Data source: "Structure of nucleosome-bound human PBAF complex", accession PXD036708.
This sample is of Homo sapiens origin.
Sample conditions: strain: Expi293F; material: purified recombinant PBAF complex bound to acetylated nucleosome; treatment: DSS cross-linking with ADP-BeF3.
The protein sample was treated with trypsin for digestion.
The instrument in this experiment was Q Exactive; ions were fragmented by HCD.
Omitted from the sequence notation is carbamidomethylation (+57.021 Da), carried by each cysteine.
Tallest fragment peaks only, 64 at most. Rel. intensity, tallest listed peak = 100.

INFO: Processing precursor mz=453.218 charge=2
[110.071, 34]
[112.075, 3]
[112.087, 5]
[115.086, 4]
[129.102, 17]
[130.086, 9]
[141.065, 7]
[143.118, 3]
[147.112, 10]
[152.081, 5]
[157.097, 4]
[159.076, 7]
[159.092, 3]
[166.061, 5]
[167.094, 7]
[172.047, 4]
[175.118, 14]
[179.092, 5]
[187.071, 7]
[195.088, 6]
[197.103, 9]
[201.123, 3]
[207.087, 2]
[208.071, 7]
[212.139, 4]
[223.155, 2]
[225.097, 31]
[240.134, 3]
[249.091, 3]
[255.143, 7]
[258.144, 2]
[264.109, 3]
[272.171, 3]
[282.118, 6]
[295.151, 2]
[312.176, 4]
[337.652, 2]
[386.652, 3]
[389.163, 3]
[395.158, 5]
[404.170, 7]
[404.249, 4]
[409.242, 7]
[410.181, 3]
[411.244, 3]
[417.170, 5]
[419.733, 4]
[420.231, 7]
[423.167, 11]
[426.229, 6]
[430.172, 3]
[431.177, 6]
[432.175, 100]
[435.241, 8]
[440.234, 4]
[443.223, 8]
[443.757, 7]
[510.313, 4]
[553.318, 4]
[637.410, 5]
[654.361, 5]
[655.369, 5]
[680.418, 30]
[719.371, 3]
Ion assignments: -
Proposed peptide: unknown
Observed mass: 904.421 Da